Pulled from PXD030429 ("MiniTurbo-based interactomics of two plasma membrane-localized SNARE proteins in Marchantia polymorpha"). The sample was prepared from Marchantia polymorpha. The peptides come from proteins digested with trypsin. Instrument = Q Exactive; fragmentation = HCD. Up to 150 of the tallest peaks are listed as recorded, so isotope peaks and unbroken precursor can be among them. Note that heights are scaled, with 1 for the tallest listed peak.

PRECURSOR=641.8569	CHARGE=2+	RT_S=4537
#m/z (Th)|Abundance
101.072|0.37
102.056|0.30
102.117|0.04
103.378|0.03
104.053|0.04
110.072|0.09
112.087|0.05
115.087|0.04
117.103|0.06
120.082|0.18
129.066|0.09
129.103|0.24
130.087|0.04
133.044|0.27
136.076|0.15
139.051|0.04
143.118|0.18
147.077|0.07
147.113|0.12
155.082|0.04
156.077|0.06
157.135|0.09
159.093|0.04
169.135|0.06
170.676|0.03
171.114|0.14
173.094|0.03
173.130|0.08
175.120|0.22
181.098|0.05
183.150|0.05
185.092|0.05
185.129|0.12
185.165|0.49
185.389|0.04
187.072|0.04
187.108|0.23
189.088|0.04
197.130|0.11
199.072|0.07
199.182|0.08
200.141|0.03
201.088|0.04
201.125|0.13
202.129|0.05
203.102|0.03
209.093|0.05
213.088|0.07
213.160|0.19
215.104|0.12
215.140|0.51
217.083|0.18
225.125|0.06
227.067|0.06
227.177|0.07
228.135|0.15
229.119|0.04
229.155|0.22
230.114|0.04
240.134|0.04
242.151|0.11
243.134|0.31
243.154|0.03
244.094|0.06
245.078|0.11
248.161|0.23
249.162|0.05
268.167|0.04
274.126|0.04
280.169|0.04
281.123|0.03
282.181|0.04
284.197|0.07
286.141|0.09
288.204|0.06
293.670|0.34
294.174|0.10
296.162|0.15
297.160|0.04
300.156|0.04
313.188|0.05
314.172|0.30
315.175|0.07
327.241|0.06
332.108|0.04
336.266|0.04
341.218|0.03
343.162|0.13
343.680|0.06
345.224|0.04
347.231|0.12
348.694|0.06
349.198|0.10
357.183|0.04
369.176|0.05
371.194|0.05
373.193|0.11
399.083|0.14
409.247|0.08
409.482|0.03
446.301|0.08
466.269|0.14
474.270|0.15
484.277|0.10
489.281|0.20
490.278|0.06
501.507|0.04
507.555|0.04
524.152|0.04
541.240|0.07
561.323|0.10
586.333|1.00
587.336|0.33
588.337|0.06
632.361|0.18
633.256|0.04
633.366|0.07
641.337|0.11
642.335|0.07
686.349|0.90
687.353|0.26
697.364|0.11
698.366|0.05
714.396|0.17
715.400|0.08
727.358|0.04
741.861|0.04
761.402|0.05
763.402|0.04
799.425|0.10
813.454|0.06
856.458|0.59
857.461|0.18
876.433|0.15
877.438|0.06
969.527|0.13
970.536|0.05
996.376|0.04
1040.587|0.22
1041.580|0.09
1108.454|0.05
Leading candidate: EIALGIPDEVAR
Probability correct: 0.99
Modified residues: none
Formula: C56H95N15O19
Precursor mass error: +5.0 ppm
Share of listed intensity explained: 32%
Bonds covered: 8 of 11
Observed mass: 1281.699 Da
Fragment matches: 102.056 -> a1 | 112.087 -> R-NH3 immonium | 175.120 -> y1 | 215.140 -> a2 | 225.125 -> b2-H2O | 242.151 -> int. ALG | 243.134 -> b2 | 243.154 -> int. ALG isotope | 268.167 -> int. GIP | 284.197 -> int. LGI | 296.162 -> b3-H2O | 300.156 -> int. EVA | 314.172 -> b3 | 315.175 -> b3 isotope | 343.680 -> y6 2+ | 345.224 -> y3 | 409.247 -> b4-H2O | 466.269 -> b5-H2O | 474.270 -> y4 | 484.277 -> b5 | 686.349 -> y6 | 687.353 -> y6 isotope | 799.425 -> y7 | 856.458 -> y8 | 857.461 -> y8 isotope | 969.527 -> y9 | 970.536 -> y9 isotope | 1040.587 -> y10